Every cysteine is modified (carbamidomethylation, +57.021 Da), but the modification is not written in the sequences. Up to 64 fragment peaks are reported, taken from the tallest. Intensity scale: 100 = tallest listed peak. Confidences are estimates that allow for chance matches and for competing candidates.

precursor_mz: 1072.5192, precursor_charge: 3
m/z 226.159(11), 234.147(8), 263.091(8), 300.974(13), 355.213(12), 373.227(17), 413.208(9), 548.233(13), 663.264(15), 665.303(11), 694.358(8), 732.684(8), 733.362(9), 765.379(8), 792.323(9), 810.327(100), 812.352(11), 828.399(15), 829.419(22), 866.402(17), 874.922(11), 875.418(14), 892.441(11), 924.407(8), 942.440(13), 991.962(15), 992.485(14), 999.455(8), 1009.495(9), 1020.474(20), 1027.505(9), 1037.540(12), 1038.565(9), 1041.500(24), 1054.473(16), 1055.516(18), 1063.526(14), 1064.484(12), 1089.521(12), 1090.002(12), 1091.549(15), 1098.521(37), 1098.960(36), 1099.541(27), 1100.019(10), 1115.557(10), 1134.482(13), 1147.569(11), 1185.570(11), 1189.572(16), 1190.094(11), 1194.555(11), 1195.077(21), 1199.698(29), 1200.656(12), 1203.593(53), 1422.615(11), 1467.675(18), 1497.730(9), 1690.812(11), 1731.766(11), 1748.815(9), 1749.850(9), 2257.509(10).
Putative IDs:
#1 KPFPWGDGNHTLFHNPHVNPLPTGYEDE - 90%
Formula: C148H203N39O43
Calculated mass: 3214.4897 Da
Precursor mass error: +14.3 ppm
Matched intensity: 51%
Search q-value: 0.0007
Protein match: Cytochrome c oxidase subunit 6A1, mitochondrial (COX6A1, P12074)
Residues: 82-109
Measured neutral mass: 3214.536 Da
Fragment annotation: y7 810.327 | b21^2 1203.593 | b19^2 1098.521 | b18^2 1041.500 | b21-NH3^2 1195.077 | y13 1467.675 | b3 373.227 | b15-NH3^2 866.402 | PTGYED internal 663.264 | b7 828.399 | b17^2 991.962 | b15^2 M+1 875.418 | PTGYE internal 548.233 | y10 1134.482 | b3-H2O 355.213 | b19-NH3^2 1090.002 | b19-H2O^2 1089.521 | y21^2 1194.555 | b2 226.159 | y21-H2O^2 1185.570 | b15^2 874.922 | y19-H2O^2 1100.019 | b13 1497.730 | b15 1748.815 | b9 999.455 | y16-H2O^2 924.407 | y2 263.091

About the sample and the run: Sample origin: Homo sapiens. Recorded for this sample: strain: HK-2; material: cells; treatment: sodium oxalate. Digestion of the proteins employed trypsin. Peptides were fragmented with HCD and the spectra were recorded on Q Exactive.